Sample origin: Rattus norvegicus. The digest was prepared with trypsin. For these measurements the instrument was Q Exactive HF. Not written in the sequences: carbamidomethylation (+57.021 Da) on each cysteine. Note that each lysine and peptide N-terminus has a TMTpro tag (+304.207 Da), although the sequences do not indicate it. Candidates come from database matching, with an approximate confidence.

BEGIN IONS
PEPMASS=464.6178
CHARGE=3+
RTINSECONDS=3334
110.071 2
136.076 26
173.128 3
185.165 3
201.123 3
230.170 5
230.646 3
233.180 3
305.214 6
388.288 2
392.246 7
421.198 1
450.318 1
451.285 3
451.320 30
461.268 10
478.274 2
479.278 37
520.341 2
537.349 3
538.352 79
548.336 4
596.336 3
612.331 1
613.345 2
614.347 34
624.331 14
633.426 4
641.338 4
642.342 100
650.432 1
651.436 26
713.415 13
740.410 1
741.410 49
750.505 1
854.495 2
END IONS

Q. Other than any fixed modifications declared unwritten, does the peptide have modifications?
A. The answer is no.

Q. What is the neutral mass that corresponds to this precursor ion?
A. Computed: 1390.832 Da. Method: (m/z − 1.00728) × 3.

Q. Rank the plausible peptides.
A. SSYVLSK
P(correct): 99%

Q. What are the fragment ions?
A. 642.342 b3, 538.352 y2, 741.410 b4, 479.278 b2, 614.347 a3, 451.320 y1, 136.076 Y immonium, 651.436 y3, 624.331 b3-H2O, 713.415 a4, 461.268 b2-H2O, 392.246 b1, 305.214 whole tag, 633.426 y3-H2O, 451.285 a2, 173.128 int LS-CO, 201.123 int LS, 520.341 y2-H2O, 854.495 b5, 750.505 y4

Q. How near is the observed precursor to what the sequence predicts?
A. Error in ppm: -0.1 (calculated m/z 464.6178).

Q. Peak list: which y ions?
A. y1, y2, y3 and y4.